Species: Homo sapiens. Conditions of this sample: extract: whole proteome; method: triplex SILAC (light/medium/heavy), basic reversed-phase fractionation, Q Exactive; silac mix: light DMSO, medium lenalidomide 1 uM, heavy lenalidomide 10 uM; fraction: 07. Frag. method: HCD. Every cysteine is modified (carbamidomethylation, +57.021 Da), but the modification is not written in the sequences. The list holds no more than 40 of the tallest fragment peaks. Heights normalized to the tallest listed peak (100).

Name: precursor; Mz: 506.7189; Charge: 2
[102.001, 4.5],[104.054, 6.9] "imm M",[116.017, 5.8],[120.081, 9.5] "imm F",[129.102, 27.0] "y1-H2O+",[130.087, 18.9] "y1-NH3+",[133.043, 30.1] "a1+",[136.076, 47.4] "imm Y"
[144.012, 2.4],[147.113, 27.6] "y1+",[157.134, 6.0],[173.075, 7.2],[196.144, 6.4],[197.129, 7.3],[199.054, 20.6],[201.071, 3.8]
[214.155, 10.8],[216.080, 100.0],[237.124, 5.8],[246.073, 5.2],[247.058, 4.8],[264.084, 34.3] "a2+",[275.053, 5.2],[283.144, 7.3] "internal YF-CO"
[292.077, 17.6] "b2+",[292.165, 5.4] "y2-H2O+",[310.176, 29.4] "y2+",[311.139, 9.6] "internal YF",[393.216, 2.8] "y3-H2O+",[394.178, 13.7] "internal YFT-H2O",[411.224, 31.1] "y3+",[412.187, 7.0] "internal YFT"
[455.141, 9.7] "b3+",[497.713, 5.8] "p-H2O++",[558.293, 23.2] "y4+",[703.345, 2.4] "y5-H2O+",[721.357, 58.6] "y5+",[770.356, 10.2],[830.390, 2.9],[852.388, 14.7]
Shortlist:
1. CMYFTYK (99%)
Formula: C47H65N9O12S2 | Intensity explained: 66% | Cleavages seen: 5 of 6 | Measured neutral mass: 1011.423 Da